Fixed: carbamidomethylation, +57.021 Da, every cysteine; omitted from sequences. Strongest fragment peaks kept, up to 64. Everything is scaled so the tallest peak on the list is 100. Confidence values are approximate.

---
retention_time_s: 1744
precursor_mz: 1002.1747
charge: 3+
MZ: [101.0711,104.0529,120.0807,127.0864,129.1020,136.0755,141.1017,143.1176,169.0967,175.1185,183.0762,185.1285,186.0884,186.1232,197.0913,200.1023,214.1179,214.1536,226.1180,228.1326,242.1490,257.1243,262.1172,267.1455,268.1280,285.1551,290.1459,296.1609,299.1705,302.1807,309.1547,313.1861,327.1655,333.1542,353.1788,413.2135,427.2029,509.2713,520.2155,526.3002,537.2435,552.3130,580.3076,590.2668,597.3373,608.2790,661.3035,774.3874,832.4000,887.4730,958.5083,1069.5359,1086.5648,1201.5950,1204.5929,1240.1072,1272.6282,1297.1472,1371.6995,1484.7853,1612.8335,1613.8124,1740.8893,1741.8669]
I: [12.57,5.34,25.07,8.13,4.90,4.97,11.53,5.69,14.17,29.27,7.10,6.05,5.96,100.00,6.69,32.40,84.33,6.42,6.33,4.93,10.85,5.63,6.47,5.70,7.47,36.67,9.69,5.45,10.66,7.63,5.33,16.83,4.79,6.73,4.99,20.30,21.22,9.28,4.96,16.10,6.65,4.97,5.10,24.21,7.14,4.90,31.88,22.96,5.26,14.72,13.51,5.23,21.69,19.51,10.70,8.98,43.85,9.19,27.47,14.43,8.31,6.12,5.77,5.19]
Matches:
* NVAQLAGFFNAMQQLVADQALLAYHDR | 99%
Modified residues: none
Formula: C134H206N38O39S
Calculated mass: 3003.5025 Da
Intensity explained: 85%
Measured neutral mass: 3003.502 Da
Fragment annotation: Q immonium (101.0711); M immonium (104.0529); F immonium (120.0807); Y immonium (136.0755); y1 (175.1185); internal-LA (185.1285); internal-NA (186.0884); a2 (186.1232); b2-NH3 (197.0913); internal-AQ (200.1023); b2 (214.1179); internal-QL-CO (214.1536); internal-QL (242.1490); internal-QQ (257.1243); internal-FN (262.1172); b3-H2O (267.1455); b3-NH3 (268.1280); b3 (285.1551); y2 (290.1459); internal-VAQ (299.1705); internal-AQL (313.1861); internal-FNA (333.1542); b4 (413.2135); y3 (427.2029); b5-NH3 (509.2713); b5 (526.3002); b6-NH3 (580.3076); y4 (590.2668); b6 (597.3373); y5 (661.3035); y6 (774.3874); y7 (887.4730); y8 (958.5083); y9-NH3 (1069.5359); y9 (1086.5648); y10 (1201.5950); y21 2+ (1204.5929); y22 2+ (1240.1072); y11 (1272.6282); y12 (1371.6995); y13 (1484.7853); y14 (1612.8335); y15 (1740.8893)

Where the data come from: Cleaved with trypsin. Recorded with HCD fragmentation (instrument: Q Exactive HF).